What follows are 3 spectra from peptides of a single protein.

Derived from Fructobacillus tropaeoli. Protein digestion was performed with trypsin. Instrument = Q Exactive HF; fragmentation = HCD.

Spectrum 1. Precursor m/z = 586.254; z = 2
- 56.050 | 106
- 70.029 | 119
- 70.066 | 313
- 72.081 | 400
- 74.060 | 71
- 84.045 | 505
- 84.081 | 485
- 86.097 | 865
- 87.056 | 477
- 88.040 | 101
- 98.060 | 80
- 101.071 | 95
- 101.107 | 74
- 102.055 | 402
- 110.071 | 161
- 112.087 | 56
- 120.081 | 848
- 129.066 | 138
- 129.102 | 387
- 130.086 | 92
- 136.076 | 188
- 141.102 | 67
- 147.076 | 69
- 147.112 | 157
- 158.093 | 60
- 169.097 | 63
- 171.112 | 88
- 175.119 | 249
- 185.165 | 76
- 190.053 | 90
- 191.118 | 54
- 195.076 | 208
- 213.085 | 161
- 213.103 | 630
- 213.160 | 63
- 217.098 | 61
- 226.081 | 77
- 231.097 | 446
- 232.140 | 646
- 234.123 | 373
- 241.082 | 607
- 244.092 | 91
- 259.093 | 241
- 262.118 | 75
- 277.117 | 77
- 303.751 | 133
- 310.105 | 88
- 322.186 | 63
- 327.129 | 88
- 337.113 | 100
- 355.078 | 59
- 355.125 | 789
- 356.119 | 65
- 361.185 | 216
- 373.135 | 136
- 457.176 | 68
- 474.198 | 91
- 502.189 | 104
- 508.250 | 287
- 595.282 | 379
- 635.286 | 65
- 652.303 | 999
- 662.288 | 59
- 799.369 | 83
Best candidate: EENFGSFEGR
Reliability: confident
Matched peaks: y1 +R = 175.119, y2 +G = 232.140, y3 +E = 361.185, y4 +F = 508.250, y5 +S = 595.282, y6 +G = 652.303, y7 +F = 799.369, b2 +EE = 259.093, b3 +N = 373.135, y1-17 = 158.093, b2-18 = 241.082, b3-18 = 355.125, b4-18 = 502.189, a1 = 102.055, a2 = 231.097, int EN-18 = 226.081, int NF-28 = 234.123, int EN = 244.092, int NF = 262.118, int FE = 277.117, imm E-18 = 84.045, imm N = 87.056, imm R-17 = 112.087, imm F = 120.081

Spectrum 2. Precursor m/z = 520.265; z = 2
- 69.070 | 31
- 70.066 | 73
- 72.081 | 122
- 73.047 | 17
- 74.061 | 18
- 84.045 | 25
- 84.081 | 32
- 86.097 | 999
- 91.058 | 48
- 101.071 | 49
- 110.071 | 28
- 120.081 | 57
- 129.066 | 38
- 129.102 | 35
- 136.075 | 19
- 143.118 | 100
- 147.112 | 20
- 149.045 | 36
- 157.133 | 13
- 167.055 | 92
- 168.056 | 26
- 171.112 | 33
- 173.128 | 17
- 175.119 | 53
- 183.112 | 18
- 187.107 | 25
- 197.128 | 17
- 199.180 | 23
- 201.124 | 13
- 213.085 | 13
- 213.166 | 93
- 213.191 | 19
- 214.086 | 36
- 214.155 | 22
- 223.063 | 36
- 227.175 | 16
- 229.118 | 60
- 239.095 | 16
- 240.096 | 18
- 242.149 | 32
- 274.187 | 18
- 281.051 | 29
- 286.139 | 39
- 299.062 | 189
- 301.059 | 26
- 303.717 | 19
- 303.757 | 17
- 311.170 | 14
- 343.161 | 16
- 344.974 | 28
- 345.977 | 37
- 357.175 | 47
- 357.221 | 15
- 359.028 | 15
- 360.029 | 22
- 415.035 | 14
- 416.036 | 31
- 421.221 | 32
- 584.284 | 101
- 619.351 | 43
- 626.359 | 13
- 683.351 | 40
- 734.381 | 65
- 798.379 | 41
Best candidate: AGIDVYM(ox)VR
Reliability: confident
Matched peaks: y1 +R = 175.119, y2 +V = 274.187, y3 +M(ox) = 421.221, y4 +Y = 584.284, y5 +V = 683.351, y6 +D = 798.379, b2 +AG = 129.066, b3 +I = 242.149, b4 +D = 357.175, y3-64 = 357.221, y5-64 = 619.351, y6-64 = 734.381, a2 = 101.071, a3 = 214.155, int GI-28 = 143.118, int GI = 171.112, int ID-28 = 201.124, int ID = 229.118, int GID = 286.139, imm V = 72.081, imm L/I = 86.097, imm Y = 136.075

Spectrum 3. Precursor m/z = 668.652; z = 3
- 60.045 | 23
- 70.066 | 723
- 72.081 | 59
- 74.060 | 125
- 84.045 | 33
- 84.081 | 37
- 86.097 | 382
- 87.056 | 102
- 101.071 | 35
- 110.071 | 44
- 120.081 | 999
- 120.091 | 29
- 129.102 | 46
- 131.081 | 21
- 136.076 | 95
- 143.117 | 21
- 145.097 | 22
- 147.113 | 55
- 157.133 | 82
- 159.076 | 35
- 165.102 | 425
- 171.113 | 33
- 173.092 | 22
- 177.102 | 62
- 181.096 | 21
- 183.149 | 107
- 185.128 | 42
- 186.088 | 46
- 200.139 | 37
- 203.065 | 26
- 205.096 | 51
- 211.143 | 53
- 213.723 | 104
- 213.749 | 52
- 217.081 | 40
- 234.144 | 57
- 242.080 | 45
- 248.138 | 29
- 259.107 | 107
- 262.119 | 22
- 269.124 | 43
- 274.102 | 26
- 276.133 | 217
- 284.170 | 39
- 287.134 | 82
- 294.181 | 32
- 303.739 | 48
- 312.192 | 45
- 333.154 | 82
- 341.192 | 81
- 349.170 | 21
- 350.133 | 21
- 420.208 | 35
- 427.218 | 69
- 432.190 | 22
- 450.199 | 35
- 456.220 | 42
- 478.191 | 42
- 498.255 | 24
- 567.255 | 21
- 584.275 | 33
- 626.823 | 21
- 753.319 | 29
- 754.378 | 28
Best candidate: FQGFSDAPLTDAGIQDGHK
Reliability: confident
Matched peaks: y1 +K = 147.113, y1^2 = 74.060, y2 +H = 284.170, y3 +G = 341.192, y4 +D = 456.220, y5 +Q = 584.275, y7 +GI = 754.378, b2 +FQ = 276.133, b3 +G = 333.154, b5 +FS = 567.255, b7 +DA = 753.319, y1-18 = 129.102, b2-17 = 259.107, a2 = 248.138, int GI-28 = 143.117, int GI = 171.113, int GF-28 = 177.102, int PL-28 = 183.149, int QG = 186.088, int SD = 203.065, int GF = 205.096, int PL = 211.143, int TD = 217.081, int SDA = 274.102, int PLT-18 = 294.181, int PLT = 312.192, int FSD = 350.133, int PLTD = 427.218, int PLTDA = 498.255, imm S = 60.045, imm P = 70.066, imm Q-17 = 84.045, imm K-17 = 84.081, imm L/I = 86.097, imm Q = 101.071, imm H = 110.071, imm F = 120.081

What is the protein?
Broad specificity phosphatase PhoE (PhoE) (FTRO_0060940, A0A3F3H0P5).

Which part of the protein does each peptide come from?
AGIDVYMVR (2-10), FQGFSDAPLTDAGIQDGHK (22-40), EENFGSFEGR (88-97).

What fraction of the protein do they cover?
The sequence coverage is 38 of 223 residues, equal to 17%.